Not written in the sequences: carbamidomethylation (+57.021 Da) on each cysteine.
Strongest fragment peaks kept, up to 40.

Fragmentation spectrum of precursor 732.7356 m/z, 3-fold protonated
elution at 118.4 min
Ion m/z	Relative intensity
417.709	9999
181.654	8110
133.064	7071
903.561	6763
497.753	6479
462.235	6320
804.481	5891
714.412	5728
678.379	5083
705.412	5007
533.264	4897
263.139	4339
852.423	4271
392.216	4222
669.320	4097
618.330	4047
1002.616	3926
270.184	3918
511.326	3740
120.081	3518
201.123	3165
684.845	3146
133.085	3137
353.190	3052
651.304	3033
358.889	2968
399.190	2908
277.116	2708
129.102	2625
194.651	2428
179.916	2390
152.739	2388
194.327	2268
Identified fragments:
- 417.709: b9-H2O++
- 903.561: y9
- 497.753: b11++
- 462.235: b10++
- 804.481: y8
- 705.412: y7
- 533.264: b12++
- 852.423: b9
- 392.216: y4
- 618.330: b7-H2O
- 1002.616: y10
- 201.123: int(VT)
- 353.190: b8-H2O++
- 129.102: y1-H2O
Best candidate: HVAAASVSEAAAEVVVTLVSASK
Estimated confidence: good, 90%
Competing matches: none in contention
Molecular formula: C95H162N26O33 | Precursor mass error: +2.4 ppm | Intensity explained: 49% | Backbone bonds with an ion: 9 of 22 | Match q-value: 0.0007 | Measured neutral mass: 2195.185 Da

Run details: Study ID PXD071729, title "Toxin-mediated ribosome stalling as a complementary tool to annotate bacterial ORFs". Biological source: Mycobacterium tuberculosis H37Rv. The protease here was trypsin. The data come from Orbitrap Eclipse.